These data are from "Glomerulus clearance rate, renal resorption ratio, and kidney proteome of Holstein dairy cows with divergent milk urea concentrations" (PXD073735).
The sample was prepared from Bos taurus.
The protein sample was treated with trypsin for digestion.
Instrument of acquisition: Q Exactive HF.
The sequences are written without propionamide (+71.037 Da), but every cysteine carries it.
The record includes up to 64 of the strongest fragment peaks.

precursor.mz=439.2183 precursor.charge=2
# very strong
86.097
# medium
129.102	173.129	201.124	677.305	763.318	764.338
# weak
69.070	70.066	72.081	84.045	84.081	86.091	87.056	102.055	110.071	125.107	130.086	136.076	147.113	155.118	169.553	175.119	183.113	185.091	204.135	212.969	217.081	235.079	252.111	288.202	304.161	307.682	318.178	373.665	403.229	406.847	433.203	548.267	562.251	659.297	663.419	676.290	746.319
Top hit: LSETENGK (0.99)
Modified residues: none
Formula: C35H60N10O16
Calculated monoisotopic mass: 876.4189 Da
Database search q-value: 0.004
Precursor neutral mass: 876.422 Da
Residues the ladder does not order: T4-E5
Assignments:
ion	m/z
immonium L/I	86.097
a2	173.129
y7	764.338
b2	201.124
y6	677.305
y1-H2O	129.102
immonium E	102.055
y3	318.178
y5	548.267
immonium K-NH3	84.081
y1	147.113
y6-H2O	659.297
immonium N	87.056
b2-H2O	183.113
y2	204.135
y1-NH3	130.086
int(SE)	217.081
y7-H2O^2	373.665
immonium E-H2O	84.045